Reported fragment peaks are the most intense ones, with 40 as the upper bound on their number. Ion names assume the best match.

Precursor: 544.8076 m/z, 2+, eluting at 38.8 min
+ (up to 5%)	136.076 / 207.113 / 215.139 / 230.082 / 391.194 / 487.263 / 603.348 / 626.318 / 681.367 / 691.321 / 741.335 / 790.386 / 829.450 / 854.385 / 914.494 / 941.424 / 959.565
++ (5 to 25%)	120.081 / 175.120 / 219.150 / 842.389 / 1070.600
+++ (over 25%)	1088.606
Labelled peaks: y1 (175.12); y3 (391.19); y5 (603.35); y8 (959.57); b8 (914.49); y7-NH3 (829.45); a2 (215.14); precursor (1088.61)
Potential peptides:
1) ELSRLVSER (strong)
Modifications: none; Mass error: +1.9 ppm; Intensity explained: 68%; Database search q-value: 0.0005; Source protein: Vacuolar protein sorting-associated protein 45 (VPS45, Q9NRW7); Location: 337-345; Protein's organism: Homo sapiens; Residues whose order the peaks leave open: L2-R4, L5-V6, S7-E8

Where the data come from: The biological source of the sample is Homo sapiens. The sample: extract: MHC class I immunoprecipitated peptides. The workflow contained no protease digestion step. Instrument = orbitrap.